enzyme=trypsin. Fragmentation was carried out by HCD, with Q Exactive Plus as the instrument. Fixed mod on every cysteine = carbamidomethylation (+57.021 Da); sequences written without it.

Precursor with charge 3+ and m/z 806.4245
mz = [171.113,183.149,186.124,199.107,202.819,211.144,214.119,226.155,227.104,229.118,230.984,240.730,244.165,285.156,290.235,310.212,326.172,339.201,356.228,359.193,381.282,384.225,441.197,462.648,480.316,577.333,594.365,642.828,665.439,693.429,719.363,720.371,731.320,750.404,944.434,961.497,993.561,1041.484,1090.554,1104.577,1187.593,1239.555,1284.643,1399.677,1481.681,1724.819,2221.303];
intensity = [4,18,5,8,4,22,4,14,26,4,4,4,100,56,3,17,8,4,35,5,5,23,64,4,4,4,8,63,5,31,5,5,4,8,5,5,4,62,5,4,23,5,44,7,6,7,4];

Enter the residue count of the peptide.
22 residues in total.

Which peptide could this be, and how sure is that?
1) VANVPIVPEVDPPEELFNVDPK 0.99

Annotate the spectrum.
244.17 -> y2 | 441.20 -> int PEVD | 642.83 -> y11++ | 285.16 -> b3 | 1284.64 -> y11 | 356.23 -> a4 | 693.43 -> b7 | 227.10 -> int PE | 384.23 -> b4 | 1187.59 -> y10 | 211.14 -> int PI | 183.15 -> int PI-CO | 310.21 -> int VPI | 226.16 -> y2-H2O | 199.11 -> int PE-CO | 326.17 -> int VPE | 594.37 -> b6 | 1399.68 -> y12 | 1724.82 -> y15 | 665.44 -> a7 | 961.50 -> y8 | 359.19 -> y3 | 186.12 -> int NV-CO | 229.12 -> int EV | 577.33 -> b6-NH3 | 214.12 -> int NV | 171.11 -> b2

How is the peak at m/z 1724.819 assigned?
m/z 1724.819 = y15; the last 15 residues (PEVDPPEELFNVDPK), charge 1+.